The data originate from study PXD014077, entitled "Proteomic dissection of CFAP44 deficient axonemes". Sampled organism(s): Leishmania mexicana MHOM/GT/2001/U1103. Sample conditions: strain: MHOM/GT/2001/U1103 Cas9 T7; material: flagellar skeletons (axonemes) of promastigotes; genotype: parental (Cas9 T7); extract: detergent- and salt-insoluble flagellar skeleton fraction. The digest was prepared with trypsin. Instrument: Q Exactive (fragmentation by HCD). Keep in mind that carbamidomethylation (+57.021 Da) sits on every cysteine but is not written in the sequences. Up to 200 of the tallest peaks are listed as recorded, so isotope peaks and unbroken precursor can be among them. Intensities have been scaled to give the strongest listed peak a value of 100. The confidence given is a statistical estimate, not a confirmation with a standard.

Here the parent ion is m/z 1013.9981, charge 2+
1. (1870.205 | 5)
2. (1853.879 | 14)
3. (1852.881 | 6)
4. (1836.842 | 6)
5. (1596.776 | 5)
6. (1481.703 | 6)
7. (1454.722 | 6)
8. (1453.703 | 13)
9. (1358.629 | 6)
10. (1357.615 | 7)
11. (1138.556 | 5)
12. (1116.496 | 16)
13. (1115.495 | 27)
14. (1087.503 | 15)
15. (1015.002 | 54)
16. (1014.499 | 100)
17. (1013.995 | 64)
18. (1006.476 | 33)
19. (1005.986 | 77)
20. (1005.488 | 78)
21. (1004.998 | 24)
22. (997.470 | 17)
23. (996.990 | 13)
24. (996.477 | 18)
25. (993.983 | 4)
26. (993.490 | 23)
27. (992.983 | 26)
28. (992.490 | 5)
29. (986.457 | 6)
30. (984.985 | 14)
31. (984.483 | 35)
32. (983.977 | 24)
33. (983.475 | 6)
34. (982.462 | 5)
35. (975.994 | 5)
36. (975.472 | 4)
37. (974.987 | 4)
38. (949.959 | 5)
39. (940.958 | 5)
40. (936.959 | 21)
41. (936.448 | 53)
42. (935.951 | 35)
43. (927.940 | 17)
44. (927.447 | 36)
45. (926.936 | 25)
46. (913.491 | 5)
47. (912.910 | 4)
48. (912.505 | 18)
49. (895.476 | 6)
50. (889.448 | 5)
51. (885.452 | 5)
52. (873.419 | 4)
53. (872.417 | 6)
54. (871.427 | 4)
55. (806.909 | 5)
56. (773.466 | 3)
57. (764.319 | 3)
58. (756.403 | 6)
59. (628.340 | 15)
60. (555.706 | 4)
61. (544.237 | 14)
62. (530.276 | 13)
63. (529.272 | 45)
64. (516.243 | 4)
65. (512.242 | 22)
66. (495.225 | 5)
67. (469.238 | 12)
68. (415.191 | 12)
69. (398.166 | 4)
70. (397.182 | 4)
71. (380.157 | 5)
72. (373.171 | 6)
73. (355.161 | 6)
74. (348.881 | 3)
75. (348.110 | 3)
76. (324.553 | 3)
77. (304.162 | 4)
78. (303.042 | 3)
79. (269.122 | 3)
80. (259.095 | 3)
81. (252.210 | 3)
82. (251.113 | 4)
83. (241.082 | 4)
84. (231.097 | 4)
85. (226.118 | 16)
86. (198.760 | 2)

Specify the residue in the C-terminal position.
Arginine [R].

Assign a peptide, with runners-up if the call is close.
EEREQTVNEQRVPQER
Posterior probability: 99%
Lower-ranked matches: none found

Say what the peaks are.
304.162 y(2) | 529.272 y(4) | 628.340 y(5) | 912.505 y(7) | 806.909 y(13)²⁺ | 259.095 b(2) | 415.191 b(3) | 544.237 b(4) | 872.417 b(7) | 986.457 b(8) | 1115.495 b(9) | 1852.881 b(15) | 926.936 b(15)²⁺ | 512.242 y(4)-NH3 | 895.476 y(7)-NH3 | 1138.556 y(9)-NH3 | 940.958 y(15)-NH3²⁺ | 241.082 b(2)-H2O | 397.182 b(3)-H2O | 398.166 b(3)-NH3 | 1481.703 b(12)-NH3 | 231.097 a(2) | 516.243 a(4) | 1087.503 a(9) | 1004.998 precursor-H2O²⁺ | 1005.488 precursor-NH3²⁺ | 1013.995 precursor²⁺ | 226.118 internal PQ | 355.161 internal PQE | 530.276 y(4)+i | 873.419 b(7)+i | 1005.986 precursor-NH3²⁺+i | 1014.499 precursor²⁺+i | 1015.002 precursor²⁺+2i | 1116.496 b(9)+i

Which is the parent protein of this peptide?
Uncharacterized protein (LMXM_29_3680, E9B1E2), residues 259 to 274.

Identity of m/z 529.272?
That's y(4) at m/z 529.272, in other words the last 4 residues (PQER), charge 1+.

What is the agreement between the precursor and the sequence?
Compared with the calculated m/z (1013.9987), the error amounts to -0.6 ppm.

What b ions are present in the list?
b2, b3, b4, b7, b8, b9 and b15.